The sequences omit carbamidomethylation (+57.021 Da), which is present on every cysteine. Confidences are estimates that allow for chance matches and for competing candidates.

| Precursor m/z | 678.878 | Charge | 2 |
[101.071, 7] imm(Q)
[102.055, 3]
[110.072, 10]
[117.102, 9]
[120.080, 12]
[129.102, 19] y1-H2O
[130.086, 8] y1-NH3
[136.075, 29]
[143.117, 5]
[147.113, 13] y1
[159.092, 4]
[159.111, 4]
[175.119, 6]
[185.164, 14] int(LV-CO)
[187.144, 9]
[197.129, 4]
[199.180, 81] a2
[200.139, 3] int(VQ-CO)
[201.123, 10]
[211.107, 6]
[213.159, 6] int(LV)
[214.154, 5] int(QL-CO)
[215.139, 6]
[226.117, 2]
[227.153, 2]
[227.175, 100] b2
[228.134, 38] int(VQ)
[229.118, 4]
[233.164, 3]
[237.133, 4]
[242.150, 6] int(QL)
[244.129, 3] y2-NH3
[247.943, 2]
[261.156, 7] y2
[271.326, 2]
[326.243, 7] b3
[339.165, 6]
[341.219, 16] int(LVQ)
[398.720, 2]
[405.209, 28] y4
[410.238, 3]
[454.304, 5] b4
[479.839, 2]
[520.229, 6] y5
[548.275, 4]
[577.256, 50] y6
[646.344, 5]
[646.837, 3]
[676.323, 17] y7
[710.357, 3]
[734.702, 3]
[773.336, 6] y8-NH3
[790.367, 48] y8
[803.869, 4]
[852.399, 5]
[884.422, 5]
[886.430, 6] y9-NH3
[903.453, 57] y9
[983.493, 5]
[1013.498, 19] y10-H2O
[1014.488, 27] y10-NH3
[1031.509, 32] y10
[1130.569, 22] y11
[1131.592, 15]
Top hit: LLVQLNVGDGSNK
Confidence in the match: 99%
Alternative assignments: none found
Formula: C58H101N17O20; Theoretical neutral mass: 1355.7409 Da; Share of listed intensity explained: 77%; Cleavages seen: 10 of 12; Source protein: Collagen alpha-6(VI) chain (col6a4a, A0AB32TBZ3); Location: 253-265; Order not fixed by the main ion series: G10-S11

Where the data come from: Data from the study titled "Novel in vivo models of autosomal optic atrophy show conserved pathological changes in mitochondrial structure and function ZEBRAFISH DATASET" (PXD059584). The material is from Danio rerio. Conditions of this sample: material: larval heads. Peptides were produced with trypsin as the protease. Acquisition instrument: Q Exactive. Where isotope peaks gave a fragment's charge, it was converted to its singly charged m/z.